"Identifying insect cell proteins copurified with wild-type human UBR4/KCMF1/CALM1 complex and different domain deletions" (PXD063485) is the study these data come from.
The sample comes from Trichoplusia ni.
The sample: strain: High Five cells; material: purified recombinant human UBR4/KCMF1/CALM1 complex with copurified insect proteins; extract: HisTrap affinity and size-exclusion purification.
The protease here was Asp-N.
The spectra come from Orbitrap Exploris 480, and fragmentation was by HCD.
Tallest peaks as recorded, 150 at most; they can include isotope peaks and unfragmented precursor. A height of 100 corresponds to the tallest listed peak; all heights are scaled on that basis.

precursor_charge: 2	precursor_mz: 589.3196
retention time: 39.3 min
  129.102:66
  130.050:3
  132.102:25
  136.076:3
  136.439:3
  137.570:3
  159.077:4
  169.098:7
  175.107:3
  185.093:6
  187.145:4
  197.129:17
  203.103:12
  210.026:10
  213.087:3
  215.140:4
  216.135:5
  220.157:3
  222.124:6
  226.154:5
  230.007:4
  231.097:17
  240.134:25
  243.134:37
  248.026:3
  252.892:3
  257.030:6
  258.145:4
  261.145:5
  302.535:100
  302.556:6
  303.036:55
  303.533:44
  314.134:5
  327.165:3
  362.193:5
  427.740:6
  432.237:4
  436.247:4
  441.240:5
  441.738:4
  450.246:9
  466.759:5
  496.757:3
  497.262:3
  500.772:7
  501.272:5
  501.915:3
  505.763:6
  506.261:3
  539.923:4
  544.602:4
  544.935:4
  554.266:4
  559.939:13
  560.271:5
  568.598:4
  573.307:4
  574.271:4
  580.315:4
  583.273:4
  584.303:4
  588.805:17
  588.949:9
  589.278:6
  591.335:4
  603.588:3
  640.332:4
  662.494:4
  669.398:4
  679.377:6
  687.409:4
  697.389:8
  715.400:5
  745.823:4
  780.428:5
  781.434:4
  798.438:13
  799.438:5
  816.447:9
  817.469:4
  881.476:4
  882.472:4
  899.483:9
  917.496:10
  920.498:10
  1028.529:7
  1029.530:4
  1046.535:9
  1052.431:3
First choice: EKSKELTTEI [confident]
Chemical formula: C50H88N12O20
Calculated mass: 1176.6238 Da
Backbone bonds with an ion: 5 of 9
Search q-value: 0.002
Taxon: Homo sapiens
Peptide ends: one end was not made by the enzyme
Residues whose order the peaks leave open: E1-K2, S3-L6
Ion assignments:
mz,ion
132.102,y1
240.134,b2-H2O
243.134,y2-H2O
258.145,b2
261.145,y2
327.165,b3-H2O
362.193,y3
450.246,b8-H2O^2
580.315,prec-H2O^2
584.303,b5-H2O
687.409,a6
697.389,b6-H2O
715.400,b6
798.438,b7-H2O
799.438,b7-H2O isotope
816.447,b7
899.483,b8-H2O
917.496,b8
920.498,y8
1028.529,b9-H2O
1029.530,b9-H2O isotope
1046.535,b9